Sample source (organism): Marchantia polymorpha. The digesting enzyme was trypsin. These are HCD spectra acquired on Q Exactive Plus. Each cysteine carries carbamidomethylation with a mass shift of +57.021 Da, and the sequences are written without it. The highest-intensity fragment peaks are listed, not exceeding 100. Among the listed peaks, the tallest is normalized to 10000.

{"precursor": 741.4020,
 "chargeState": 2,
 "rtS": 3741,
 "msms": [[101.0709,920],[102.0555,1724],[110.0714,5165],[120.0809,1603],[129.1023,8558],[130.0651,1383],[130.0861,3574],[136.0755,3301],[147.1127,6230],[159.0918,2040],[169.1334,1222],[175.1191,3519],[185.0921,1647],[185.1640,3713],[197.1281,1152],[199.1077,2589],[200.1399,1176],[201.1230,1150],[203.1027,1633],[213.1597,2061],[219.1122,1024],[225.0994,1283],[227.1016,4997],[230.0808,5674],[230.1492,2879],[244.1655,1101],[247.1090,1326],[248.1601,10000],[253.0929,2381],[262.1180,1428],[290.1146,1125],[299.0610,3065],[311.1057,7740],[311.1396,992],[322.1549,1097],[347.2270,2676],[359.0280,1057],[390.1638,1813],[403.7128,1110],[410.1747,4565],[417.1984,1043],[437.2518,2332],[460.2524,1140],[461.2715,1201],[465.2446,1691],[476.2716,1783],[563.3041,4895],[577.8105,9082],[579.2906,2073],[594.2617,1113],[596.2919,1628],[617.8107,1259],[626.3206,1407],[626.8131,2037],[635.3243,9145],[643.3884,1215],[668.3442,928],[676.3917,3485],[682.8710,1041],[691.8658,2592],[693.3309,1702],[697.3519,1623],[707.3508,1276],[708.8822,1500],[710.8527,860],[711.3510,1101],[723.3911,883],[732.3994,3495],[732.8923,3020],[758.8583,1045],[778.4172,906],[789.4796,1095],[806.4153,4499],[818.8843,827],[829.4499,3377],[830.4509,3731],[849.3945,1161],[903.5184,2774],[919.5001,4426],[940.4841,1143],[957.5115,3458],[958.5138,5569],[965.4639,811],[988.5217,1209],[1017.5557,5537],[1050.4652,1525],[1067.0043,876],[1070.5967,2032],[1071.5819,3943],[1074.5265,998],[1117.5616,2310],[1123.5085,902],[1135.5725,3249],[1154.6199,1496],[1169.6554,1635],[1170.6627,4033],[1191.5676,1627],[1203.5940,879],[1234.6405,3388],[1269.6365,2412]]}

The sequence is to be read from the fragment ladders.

Precursor neutral mass is 1480.789 Da (m/z 741.4020, charge state 2+).

From a start of water plus a proton (19.018), the y ions read from the C-terminal end:
y1 147.1127: +128.0949 = K
y2 248.1601: +101.0474 = T
y3 347.2270: +99.0669 = V
y4 476.2716: +129.0446 = E
y5 563.3041: +87.0325 = S
y6 676.3917: +113.0876 = L/I
y7 789.4796: +113.0879 = L/I
y8 903.5184: +114.0388 = N
y9 1017.5557: +114.0373 = N
y10 1154.6199: +137.0642 = H
y11 1269.6365: +115.0166 = D
Taking the last y ion from MH+ leaves 212.16 = a gap that could be L/I + V

For the b series, read from the N-terminus and start from a proton (1.007):
b2 213.1597: +212.1524 = a gap that could be L/I + V
b4 465.2446: +252.0849 = a gap that could be D + H
b5 579.2906: +114.0460 = N
b6 693.3309: +114.0403 = N
b7 806.4153: +113.0844 = L/I
b8 919.5001: +113.0848 = L/I
b10 1135.5725: +216.0724 = a gap that could be D + T, or E + S
b11 1234.6405: +99.0680 = V
Spacing between the final b ion and MH+ minus water: 229.15 = a gap that could be K + T

That gives (212.1524 Da)DHNNLLSEVTK; these steps do not settle the rest. Any L could be I.

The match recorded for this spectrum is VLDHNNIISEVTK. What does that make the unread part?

The gap of 212.1524 is VL, calculated 212.152.
Total: 1480.789 Da calculated, 1480.789 Da from the precursor.

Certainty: 0.99
Peaks accounted for: imm. E 102.0555 | imm. H 110.0714 | y1-18 129.1023 | y1-17 130.0861 | y1 147.1127 | a2 185.1640 | IS internal 201.1230 | b2 213.1597 | DH-28 internal 225.0994 | y2-18 230.1492 | y2 248.1601 | DH internal 253.0929 | y3 347.2270 | b7^2 403.7128 | SEVT internal 417.1984 | a4 437.2518 | b8^2 460.2524 | b4 465.2446 | y4 476.2716 | y5 563.3041 | y10^2 577.8105 | b5 579.2906 | y11-18^2 626.3206 | y11-17^2 626.8131 | y11^2 635.3243 | b12^2 668.3442 | y6 676.3917 | y12^2 691.8658 | b6 693.3309 | p-18^2 732.3994 | p-17^2 732.8923 | a7 778.4172 | y7 789.4796 | b7 806.4153 | y8 903.5184 | b8 919.5001 | b9-18 988.5217 | y9 1017.5557 | b10-18 1117.5616 | b10 1135.5725 | y10 1154.6199 | b11 1234.6405 | y11 1269.6365
Likely interfering peptide: YM[Oxidation]VIQGEAGQVIR, 2+, precursor 740.38. Ions: y1 175.1191 | b2 311.1057 | b3 410.1747 | y6 643.3884 | y8 829.4499 | y9 957.5115 | y10 1070.5967 | y11 1169.6554